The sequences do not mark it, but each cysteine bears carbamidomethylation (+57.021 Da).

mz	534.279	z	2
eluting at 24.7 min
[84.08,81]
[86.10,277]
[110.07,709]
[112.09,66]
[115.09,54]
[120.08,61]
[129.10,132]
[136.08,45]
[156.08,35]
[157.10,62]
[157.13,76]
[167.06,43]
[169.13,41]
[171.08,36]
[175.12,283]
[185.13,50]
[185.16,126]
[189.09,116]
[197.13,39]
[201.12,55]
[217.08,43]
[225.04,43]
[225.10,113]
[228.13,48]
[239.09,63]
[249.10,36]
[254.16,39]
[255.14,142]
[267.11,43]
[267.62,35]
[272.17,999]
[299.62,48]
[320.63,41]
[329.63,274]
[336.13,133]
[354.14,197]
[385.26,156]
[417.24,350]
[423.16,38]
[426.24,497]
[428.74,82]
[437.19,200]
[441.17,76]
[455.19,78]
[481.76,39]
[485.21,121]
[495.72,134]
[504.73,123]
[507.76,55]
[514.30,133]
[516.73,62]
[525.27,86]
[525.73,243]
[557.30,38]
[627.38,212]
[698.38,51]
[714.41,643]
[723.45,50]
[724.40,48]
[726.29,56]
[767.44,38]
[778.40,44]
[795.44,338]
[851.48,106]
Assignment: SEHSLELPR (0.99)
Modified residues: none | Monoisotopic mass: 1066.5407 Da | Matched intensity: 64% | Cleavages seen: 7 of 8 | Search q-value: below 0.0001 | Precursor neutral mass: 1066.543 Da | Stretches of unproven order: S1-E2
Peak annotations: y2 (272.17) | imm. H (110.07) | y6 (714.41) | y7++ (426.24) | y7-H2O++ (417.24) | y1 (175.12) | imm. L/I (86.10) | y5 (627.38) | b3 (354.14) | y3 (385.26) | y2-NH3 (255.14) | b3-H2O (336.13) | y4 (514.30) | a2 (189.09) | int(HS) (225.10) | y7 (851.48) | prec-H2O++ (525.27) | b4 (441.17) | imm. R-NH3 (112.09) | int(SL) (201.12) | int(EH) (267.11) | b2 (217.08) | y2-H2O (254.16) | y8-H2O++ (481.76) | b4-H2O (423.16) | int(EH-H2O) (249.10)

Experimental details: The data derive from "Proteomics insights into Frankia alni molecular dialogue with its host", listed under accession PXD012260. Source species: Frankia alni ACN14a. Recorded for this sample: strain: ACN14a. Digestion enzyme: trypsin. Acquisition was done on Q Exactive.